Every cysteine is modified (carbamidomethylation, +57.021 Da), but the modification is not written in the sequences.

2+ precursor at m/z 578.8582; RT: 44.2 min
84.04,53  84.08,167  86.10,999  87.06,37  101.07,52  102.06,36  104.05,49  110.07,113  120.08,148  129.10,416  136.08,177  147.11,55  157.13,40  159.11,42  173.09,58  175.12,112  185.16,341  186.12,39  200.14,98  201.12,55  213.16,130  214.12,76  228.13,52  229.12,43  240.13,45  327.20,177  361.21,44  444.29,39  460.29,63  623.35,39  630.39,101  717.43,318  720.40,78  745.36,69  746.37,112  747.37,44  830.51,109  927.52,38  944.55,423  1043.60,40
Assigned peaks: 175.12: y1 +R | 444.29: y4 +VGL | 630.39: y6 +SV | 717.43: y7 +S | 830.51: y8 +L | 944.55: y9 +N | 213.16: b2 +IV | 327.20: b3 +N | 927.52: y9-NH3 | 185.16: a2 | 186.12: int(VN-CO) | 200.14: int(NL-CO) | 201.12: int(LS) | 214.12: int(VN) | 228.13: int(NL) | 86.10: imm L/I | 87.06: imm N
Peptide: IVNLSSVVGLR, probability 99%
Mods: none | Error: +3.7 ppm | Explained intensity: 61% | Bond coverage: 6 of 10 | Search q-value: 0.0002 | Order taken from the database: I1-V2, S6-V7, V8-L10

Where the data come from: The study covers Anaerostipes caccae and Pseudoramibacter alactolyticus. Conditions of this sample: material: cells; time: mid-exponential phase. The protease used was trypsin. Mass spectrometer: Q Exactive. Fragmentation method: HCD.